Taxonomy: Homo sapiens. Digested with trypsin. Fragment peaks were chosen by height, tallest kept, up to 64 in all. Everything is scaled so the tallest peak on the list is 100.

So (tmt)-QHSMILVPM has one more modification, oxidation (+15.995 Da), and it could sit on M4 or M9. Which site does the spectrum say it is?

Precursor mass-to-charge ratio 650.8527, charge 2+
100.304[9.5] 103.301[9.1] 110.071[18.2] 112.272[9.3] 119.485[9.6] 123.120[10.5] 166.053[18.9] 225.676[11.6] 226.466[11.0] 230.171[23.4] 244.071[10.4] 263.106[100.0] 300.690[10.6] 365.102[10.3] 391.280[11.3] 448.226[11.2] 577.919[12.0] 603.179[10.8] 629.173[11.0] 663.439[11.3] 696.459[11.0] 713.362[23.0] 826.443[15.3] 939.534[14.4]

With the modification at M9, the peptide reads (tmt)-QHSMILVPM(ox). Judged by y1 at 166.053, y2 at 263.106 and b4 at 713.362, the fit is to M9 and not to M4.

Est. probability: 0.98
Peak identities:
- H immonium, 110.07
- y1, 166.05
- intact tag, 230.17
- y2, 263.11
- b4, 713.36
- b5, 826.44
- b6, 939.53